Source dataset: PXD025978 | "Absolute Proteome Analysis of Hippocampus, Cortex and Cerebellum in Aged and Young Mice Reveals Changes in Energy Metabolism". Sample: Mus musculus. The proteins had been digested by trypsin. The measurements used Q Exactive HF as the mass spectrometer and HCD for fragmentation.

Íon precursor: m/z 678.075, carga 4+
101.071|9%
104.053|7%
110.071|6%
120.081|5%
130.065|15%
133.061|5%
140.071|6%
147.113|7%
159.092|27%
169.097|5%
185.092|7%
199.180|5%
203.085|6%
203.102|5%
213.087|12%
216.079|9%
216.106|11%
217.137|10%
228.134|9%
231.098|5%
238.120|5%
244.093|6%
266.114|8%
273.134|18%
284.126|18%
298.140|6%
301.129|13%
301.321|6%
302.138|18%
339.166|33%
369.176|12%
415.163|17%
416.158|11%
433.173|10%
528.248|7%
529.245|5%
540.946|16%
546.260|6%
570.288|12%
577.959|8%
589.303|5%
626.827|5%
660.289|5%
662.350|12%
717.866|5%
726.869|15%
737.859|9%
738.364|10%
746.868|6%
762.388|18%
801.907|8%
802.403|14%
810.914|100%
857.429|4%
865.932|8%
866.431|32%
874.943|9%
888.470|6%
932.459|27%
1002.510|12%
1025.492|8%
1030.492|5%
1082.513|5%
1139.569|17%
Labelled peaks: y1+ +K at 147.11 | y5+ at 589.30 | y7+ +WI at 888.47 | y8+ +N at 1002.51 | y9+ +H at 1139.57 | y9++ at 570.29 | y10++ +I at 626.83 | y11++ +A at 662.35 | y12++ +E at 726.87 | y13++ +A at 762.39 | y14++ +P at 810.91 | y14+++ at 540.95 | y15++ +Q at 874.94 | y16++ +D at 932.46 | y17++ +W at 1025.49 | y18++ +N at 1082.51 | b2+ +ET at 231.10 | b3+ +A at 302.14 | b4+ +M at 433.17 | b5+ +I at 546.26 | y12-H2O++ at 717.87 | y14-H2O++ at 801.91 | y14-NH3++ at 802.40 | y15-H2O++ at 865.93 | y15-NH3++ at 866.43 | b2-H2O+ at 213.09 | b3-H2O+ at 284.13 | b4-H2O+ at 415.16 | b5-H2O+ at 528.25 | a2+ at 203.10 | int. PA at 169.10 | int. AM at 203.09 | int. IN at 228.13 | int. DQ at 244.09 | int. NW-CO at 273.13 | int. PAE at 298.14 | int. NW at 301.13 | int. PAEA at 369.18 | int. NWD at 416.16 | Imm-Q at 101.07 | Imm-M at 104.05 | Imm-H at 110.07 | Imm-W at 159.09
Top hit: ETAMINWDQPAEAIHNWIRGNDK
Reliability: 99%
Elemental formula: C118H177N35O37S
Share of listed intensity explained: 76%
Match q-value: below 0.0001
From protein: Cytosolic 10-formyltetrahydrofolate dehydrogenase (Aldh1l1, Q8R0Y6)
Residues: 207-229
Organism: Mus musculus